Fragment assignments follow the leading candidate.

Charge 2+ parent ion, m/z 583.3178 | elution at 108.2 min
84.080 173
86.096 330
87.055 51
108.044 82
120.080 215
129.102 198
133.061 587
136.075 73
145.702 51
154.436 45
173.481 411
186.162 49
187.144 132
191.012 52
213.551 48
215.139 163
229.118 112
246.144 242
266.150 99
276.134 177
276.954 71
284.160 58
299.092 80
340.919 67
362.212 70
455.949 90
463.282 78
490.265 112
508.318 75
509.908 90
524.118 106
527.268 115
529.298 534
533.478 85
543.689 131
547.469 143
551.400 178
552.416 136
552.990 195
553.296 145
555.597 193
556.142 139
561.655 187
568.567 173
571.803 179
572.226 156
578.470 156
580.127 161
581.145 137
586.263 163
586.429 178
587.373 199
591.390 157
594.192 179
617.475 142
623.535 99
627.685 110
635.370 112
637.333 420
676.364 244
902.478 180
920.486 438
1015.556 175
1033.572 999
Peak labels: 86.096 -> immonium L/I, 87.055 -> immonium N, 120.080 -> immonium F, 133.061 -> y1, 187.144 -> a2, 215.139 -> b2, 229.118 -> y2-NH3, 246.144 -> y2, 266.150 -> internal-PSV-H2O, 276.134 -> internal-FQ, 284.160 -> internal-PSV, 490.265 -> b4, 529.298 -> y5, 637.333 -> b5, 676.364 -> y6, 902.478 -> b8-H2O, 920.486 -> b8, 1015.556 -> b9-H2O, 1033.572 -> b9
Sequences that fit:
  TLFQFPSVLN (confidence 99%)
PTMs: none
Monoisotopic mass: 1164.6179 Da
Explained intensity: 47%
Backbone bonds with an ion: 5 of 9
From protein: ETS domain-containing protein Elk-4 (ELK4, P28324)
Protein positions: 396-405
Protein's organism: Homo sapiens
Observed mass: 1164.621 Da
Order taken from the database: T1-L2, F3-Q4, P6-V8

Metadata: Organism: Homo sapiens. Take into account that no protease digestion was applied to these peptides. Instrument = Orbitrap Fusion.